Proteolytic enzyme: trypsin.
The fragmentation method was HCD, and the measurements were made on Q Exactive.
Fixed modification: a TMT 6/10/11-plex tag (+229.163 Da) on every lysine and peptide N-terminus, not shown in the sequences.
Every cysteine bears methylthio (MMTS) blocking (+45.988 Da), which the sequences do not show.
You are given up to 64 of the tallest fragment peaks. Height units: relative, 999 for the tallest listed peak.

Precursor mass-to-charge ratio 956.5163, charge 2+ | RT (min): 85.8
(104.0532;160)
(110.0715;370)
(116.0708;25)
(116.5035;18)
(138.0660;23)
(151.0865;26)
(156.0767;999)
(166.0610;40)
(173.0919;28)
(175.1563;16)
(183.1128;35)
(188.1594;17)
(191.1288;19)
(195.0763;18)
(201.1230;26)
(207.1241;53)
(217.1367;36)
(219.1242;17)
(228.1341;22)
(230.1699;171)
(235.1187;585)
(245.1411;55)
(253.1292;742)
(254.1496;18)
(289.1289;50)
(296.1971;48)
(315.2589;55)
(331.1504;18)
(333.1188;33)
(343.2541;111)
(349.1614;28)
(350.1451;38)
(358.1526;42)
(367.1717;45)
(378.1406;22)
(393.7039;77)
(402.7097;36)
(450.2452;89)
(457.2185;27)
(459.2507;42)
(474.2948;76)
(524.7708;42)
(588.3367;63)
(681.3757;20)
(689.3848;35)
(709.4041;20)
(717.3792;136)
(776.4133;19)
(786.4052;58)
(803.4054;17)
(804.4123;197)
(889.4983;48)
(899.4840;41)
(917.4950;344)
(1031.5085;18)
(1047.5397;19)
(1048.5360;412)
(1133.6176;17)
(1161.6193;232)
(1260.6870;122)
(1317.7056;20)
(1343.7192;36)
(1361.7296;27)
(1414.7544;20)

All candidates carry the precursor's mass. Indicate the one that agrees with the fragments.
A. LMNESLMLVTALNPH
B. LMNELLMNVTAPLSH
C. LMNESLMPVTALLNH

A, sequence LMNESLMLVTALNPH. Matched b and y ion counts: 13 for A, 5 for B and 8 for C.

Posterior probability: 99%
Explained peaks:
104.0532	immonium M
110.0715	immonium H
138.0660	y1-H2O
156.0767	y1
173.0919	internal TA
183.1128	internal SL-H2O
201.1230	internal SL
228.1341	internal LN
230.1699	whole tag
235.1187	y2-H2O
253.1292	y2
315.2589	a1
343.2541	b1
349.1614	y3-H2O
350.1451	y3-NH3
367.1717	y3
474.2948	b2
588.3367	b3
689.3848	a4
717.3792	b4
776.4133	a5
786.4052	b5-H2O
804.4123	b5
889.4983	a6
899.4840	b6-H2O
917.4950	b6
1031.5085	b7-NH3
1048.5360	b7
1133.6176	a8
1161.6193	b8
1260.6870	b9
1343.7192	b10-H2O
1361.7296	b10
1414.7544	b11-H2O